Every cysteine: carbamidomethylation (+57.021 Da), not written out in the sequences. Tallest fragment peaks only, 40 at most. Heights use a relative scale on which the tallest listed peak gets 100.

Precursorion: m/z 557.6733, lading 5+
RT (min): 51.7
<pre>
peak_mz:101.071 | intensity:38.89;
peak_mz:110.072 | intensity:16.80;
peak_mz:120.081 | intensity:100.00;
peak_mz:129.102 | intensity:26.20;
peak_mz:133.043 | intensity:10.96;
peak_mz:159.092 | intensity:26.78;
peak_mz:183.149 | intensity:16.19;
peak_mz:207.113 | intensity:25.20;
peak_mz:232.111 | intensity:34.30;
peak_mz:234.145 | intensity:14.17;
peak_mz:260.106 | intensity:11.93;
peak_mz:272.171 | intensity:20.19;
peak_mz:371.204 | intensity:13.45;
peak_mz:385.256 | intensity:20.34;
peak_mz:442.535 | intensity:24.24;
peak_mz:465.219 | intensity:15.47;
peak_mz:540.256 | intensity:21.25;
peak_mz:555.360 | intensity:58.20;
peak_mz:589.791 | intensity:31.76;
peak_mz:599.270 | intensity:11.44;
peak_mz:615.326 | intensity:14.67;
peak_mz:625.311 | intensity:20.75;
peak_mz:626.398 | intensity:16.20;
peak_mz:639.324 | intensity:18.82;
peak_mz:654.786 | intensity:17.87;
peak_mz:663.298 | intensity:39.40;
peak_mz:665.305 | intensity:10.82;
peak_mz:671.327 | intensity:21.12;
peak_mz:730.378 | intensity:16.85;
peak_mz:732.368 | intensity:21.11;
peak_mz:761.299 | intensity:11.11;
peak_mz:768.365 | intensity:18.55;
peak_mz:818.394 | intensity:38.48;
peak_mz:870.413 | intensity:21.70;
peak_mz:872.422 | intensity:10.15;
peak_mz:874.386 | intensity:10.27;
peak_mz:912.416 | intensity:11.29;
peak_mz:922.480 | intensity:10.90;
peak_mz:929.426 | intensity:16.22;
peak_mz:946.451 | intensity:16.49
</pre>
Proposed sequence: CVNSLKEDHNQPLFGVQFNWHSK
Match probability: 90%
Modifications: only the fixed ones | Explained intensity: 66% | Bond coverage: 10 of 22 | Organism: Homo sapiens | Observed mass: 2783.330 Da | Order not shown by the fragments: C1-V2, N3-N10, P12-L13, F14-G15, N19-W20, S22-K23
Peak identities:
234.145: y2
371.204: y3
671.327: y5
818.394: y6
946.451: y7
625.311: y10^2
730.378: y12^2
260.106: b2
599.270: b10^2
663.298: b11^2
442.535: b11^3
768.365: b13^2
870.413: b15^2
129.102: y1-18
540.256: y4-17
929.426: y7-17
465.219: y7-17^2
654.786: b11-17^2
133.043: a1
232.111: a2
101.071: immonium Q
110.072: immonium H
120.081: immonium F
159.092: immonium W

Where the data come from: Source organism: Homo sapiens. For digestion, trypsin was used. The fragmentation method was HCD.